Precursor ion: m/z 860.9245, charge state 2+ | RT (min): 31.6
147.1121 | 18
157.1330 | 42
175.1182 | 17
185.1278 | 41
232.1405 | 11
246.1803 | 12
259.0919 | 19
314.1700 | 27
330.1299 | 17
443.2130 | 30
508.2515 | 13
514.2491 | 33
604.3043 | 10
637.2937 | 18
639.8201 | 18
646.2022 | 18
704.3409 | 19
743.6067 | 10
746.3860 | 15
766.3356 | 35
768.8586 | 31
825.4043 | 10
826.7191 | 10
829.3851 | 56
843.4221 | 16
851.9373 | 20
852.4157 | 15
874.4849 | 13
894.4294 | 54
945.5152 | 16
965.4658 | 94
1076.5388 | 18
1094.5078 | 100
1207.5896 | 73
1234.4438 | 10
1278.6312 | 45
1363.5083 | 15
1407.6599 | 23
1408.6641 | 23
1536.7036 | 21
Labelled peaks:
157.1330 a(2)
175.1182 y(1)
185.1278 b(2)
259.0919 int. EE
314.1700 b(3)
330.1299 int. EEA
443.2130 b(4)
508.2515 y(3)
514.2491 b(5)
604.3043 y(9) 2+
637.2937 y(4)
639.8201 y(10) 2+
704.3409 y(11) 2+
766.3356 y(5)
768.8586 y(12) 2+
825.4043 y(13) 2+
852.4157 precursor-NH3 2+
894.4294 y(6)
965.4658 y(7)
1094.5078 y(8)
1207.5896 y(9)
1278.6312 y(10)
1407.6599 y(11)
1408.6641 y(11) iso1
1536.7036 y(12)
First choice: ALEEALEAKEEFE[Carbamidomethyl]R [favoured, 70%]; else anything else [outside chance, 30%]

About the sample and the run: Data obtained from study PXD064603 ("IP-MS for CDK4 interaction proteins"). Source species: Homo sapiens. Sample details: strain: HEK-293T; material: cells; genotype: Flag-CDK4 overexpression; treatment: anti-Flag immunoprecipitation; time: 48 h after transfection; extract: Flag M2-agarose pull-down, SDS-PAGE. enzyme=trypsin. Mass spectrometer Orbitrap Fusion Lumos, fragmentation HCD.